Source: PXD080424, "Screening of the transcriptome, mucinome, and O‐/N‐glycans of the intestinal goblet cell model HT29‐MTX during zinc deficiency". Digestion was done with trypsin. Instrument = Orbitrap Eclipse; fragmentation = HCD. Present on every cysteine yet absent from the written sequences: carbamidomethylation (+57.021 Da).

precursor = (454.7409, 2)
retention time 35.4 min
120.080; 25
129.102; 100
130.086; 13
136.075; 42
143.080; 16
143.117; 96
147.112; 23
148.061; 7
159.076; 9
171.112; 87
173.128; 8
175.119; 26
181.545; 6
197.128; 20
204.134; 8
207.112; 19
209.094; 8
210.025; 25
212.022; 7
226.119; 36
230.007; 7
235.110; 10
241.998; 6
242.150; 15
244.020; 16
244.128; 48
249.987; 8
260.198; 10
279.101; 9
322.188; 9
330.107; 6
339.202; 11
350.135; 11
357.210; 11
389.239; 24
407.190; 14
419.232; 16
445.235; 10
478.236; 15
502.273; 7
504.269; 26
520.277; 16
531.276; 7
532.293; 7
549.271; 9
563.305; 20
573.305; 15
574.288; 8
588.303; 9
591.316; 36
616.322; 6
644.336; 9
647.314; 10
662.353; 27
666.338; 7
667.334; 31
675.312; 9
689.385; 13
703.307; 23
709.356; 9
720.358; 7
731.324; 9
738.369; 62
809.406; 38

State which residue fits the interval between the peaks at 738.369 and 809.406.
Difference 71.037, in line with alanine (A) (residue mass 71.037).

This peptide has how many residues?
8 residues.

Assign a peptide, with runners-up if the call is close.
VAAYDKLE
Confidence in the match: confident

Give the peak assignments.
Imm-Y 136.08 | a2 143.12 | y1 148.06 | b2 171.11 | b3 242.15 | y4-NH3++ 244.13 | int. AYD 350.14 | y3 389.24 | y4 504.27 | int. YDKL 520.28 | y5 667.33 | y6-H2O 720.36 | y6 738.37 | y7 809.41